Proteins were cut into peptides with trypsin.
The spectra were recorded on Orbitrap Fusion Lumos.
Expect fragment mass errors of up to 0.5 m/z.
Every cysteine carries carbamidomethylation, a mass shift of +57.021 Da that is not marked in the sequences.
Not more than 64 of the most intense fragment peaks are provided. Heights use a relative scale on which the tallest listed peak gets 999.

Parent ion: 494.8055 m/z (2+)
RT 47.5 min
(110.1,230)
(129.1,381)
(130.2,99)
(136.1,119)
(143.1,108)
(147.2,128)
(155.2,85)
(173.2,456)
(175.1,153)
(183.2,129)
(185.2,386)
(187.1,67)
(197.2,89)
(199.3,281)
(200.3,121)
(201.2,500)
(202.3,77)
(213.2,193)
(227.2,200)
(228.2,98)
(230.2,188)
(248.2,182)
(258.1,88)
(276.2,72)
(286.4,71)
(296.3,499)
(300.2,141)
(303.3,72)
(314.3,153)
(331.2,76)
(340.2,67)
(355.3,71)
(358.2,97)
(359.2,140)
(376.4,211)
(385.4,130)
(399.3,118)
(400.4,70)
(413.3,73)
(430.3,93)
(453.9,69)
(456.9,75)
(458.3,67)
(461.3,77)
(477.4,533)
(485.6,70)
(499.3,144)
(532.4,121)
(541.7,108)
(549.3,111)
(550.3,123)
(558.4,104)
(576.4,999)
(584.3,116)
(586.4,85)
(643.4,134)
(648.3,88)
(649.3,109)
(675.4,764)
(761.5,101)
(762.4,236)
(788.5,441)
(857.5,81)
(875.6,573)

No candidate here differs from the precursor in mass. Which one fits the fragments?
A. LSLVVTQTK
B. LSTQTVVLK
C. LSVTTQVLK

Option: A; peptide: LSLVVTQTK. Matches (b and y ions) = 11 for A, 7 for B and 6 for C.

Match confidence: confident
Assigned peaks: {"147.2": "y1+", "248.2": "y2+", "477.4": "y4+", "576.4": "y5+", "675.4": "y6+", "788.5": "y7+", "875.6": "y8+", "201.2": "b2+", "314.3": "b3+", "413.3": "b4+", "129.1": "y1-H2O+", "358.2": "y3-H2O+", "558.4": "y5-H2O+", "857.5": "y8-H2O+", "183.2": "b2-H2O+", "296.3": "b3-H2O+", "173.2": "a2+", "286.4": "a3+", "230.2": "y2-H2O+ or y4-H2O++"}